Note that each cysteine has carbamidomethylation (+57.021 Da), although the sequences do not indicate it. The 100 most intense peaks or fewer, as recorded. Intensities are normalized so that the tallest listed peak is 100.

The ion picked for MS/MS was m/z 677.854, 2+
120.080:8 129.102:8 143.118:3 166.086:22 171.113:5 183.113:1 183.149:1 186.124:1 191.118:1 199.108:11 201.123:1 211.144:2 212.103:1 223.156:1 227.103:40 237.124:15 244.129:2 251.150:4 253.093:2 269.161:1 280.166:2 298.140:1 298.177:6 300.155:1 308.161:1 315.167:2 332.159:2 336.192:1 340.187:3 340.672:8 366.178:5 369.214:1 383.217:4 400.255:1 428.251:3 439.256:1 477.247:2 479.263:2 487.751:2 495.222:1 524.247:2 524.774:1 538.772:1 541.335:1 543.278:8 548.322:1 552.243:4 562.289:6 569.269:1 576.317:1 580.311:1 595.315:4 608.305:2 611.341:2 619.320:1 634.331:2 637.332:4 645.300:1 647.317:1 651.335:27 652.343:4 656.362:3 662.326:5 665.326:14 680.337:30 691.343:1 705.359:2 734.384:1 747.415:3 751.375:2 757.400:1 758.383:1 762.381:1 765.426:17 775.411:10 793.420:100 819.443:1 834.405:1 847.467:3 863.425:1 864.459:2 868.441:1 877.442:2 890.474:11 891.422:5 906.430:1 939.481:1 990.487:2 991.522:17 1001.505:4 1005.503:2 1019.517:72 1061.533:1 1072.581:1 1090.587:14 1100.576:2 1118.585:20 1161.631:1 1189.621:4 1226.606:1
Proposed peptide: KGELDHLPEVAF - high
Modified residues: none; Calculated monoisotopic mass: 1353.6929 Da; Bond coverage: 11 of 11; Protein: ATP synthase subunit beta, mitochondrial (atp-2, P46561); Neutral mass: 1353.693 Da
Explained peaks:
ion	m/z
y1	166.086
y2	237.124
y3	336.192
y5	562.289
y11	1226.606
b2	186.124
b3	315.167
b4	428.251
b5	543.278
b6	680.337
b6++	340.672
b7	793.420
b8	890.474
b9	1019.517
b10	1118.585
b11	1189.621
b11++	595.315
b3-NH3	298.140
b6-H2O	662.326
b6-NH3++	332.159
b7-H2O	775.411
b9-H2O	1001.505
b10-H2O	1100.576
a4	400.255
a6	652.343
a7	765.426
a9	991.522
a10	1090.587
a11	1161.631
internal VA-CO	143.118
internal VA	171.113
internal LP-CO	183.149
internal PE-CO	199.108
internal LP	211.144
internal HL-CO	223.156
internal PE	227.103
internal HL	251.150
internal DH	253.093
internal GEL	300.155
internal LPE	340.187
internal LDH	366.178
internal LPEV	439.256
internal HLPE	477.247
internal LDHL	479.263
internal ELDH	495.222
imm(F)	120.080

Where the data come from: The specimen is from Caenorhabditis elegans. Proteins were cut into peptides with chymotrypsin.